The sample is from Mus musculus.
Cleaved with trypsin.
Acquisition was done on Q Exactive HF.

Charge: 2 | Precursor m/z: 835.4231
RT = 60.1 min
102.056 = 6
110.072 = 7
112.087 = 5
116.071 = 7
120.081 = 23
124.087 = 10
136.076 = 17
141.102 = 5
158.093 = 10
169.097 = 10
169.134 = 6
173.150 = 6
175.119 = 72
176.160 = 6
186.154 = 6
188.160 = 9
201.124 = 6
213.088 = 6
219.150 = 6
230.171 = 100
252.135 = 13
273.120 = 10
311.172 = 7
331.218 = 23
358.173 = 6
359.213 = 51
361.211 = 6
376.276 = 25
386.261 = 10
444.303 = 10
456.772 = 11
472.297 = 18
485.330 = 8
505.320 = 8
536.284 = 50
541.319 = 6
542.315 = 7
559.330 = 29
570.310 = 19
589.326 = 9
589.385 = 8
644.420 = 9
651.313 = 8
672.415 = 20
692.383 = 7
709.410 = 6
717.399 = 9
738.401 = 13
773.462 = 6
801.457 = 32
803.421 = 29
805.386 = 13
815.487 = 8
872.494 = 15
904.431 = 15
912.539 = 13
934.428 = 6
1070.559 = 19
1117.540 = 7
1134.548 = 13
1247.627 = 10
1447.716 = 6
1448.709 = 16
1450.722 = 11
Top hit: [TMT6plex]-EISLEAM[Oxidation]DFVDR
Est. probability: 0.99
PTMs: a TMT 6/10/11-plex tag on the N-terminus and oxidation on M7
Elemental formula: C69[13C]4H117N16[15N]O25S
Calculated monoisotopic mass: 1668.8232 Da
Error: +5.1 ppm
Intensity explained: 63%
Cleavages seen: 9 of 11
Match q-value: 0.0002
Protein match: Titin (Ttn, A2ASS6)
Organism: Mus musculus
Precursor neutral mass: 1668.832 Da
Residues whose order the peaks leave open: F9-D11
Peak labels:
intact tag	230.171
y1	175.119
b1	359.213
y4	536.284
b5	801.457
precursor-64(2+)	803.421
b3	559.330
F immonium	120.081
a1	331.218
b4	672.415
b8-64	1070.559
b2	472.297
b6	872.494
b8	1134.548
y7-64	805.386
y1-17	158.093
a2	444.303
y11-64	1247.627
y2-17	273.120
a4	644.420
y5	651.313
b3-18	541.319
a5	773.462
E immonium	102.056
int. IS	201.124
y8-64	934.428
R-17 immonium	112.087